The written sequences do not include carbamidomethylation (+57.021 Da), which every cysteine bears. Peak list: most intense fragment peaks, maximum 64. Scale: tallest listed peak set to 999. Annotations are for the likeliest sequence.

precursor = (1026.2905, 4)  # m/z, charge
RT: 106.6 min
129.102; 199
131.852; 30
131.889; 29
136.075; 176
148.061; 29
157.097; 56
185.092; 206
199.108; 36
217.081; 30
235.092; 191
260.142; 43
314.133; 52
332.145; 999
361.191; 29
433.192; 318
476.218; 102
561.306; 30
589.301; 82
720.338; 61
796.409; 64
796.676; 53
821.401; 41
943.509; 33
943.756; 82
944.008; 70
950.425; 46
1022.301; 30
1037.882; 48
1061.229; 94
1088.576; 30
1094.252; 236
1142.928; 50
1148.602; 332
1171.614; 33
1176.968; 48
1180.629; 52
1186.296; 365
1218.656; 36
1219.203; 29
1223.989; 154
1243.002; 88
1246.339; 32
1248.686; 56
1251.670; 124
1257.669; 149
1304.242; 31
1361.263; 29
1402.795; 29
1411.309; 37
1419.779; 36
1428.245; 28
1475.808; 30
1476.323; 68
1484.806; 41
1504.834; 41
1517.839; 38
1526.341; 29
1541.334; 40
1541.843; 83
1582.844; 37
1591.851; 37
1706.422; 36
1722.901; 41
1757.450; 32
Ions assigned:
148.061 y1 +E
235.092 y2 +S
332.145 y3 +P
433.192 y4 +T
1757.450 y31(2+)
260.142 b2 +KM
361.191 b3 +T
476.218 b4 +D
589.301 b5 +I
720.338 b6 +M
821.401 b7 +T
950.425 b8 +E
1061.229 b28(3+)
1094.252 b29(3+) +V
1148.602 b30(3+) +Y
1186.296 b31(3+) +L
1223.989 b32(3+) +I
1257.669 b33(3+) +T
217.081 y2-H2O
314.133 y3-H2O
1582.844 b28-NH3(2+)
561.306 a5
157.097 PS-CO internal
185.092 PS internal
199.108 TP internal
136.075 Y immonium
Peptide call: KMTDIMTEGITIVEDINKRREPLPSLEAVYLITPSE (0.90)
Calculated mass: 4101.1378 Da | Precursor error: -1.2 ppm | Intensity explained: 67% | Bonds covered: 15 of 35 | Protein: Syntaxin-binding protein 1 (STXBP1, P61764) | Protein's organism: Homo sapiens | Precursor neutral mass: 4101.133 Da | Stretches of unproven order: K1-M2, G9-A28

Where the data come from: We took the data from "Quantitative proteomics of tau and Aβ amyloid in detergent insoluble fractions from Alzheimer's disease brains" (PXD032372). Source species: Homo sapiens. Protein cleavage by Lys-N. Fragmentation: HCD; instrument: Orbitrap Eclipse.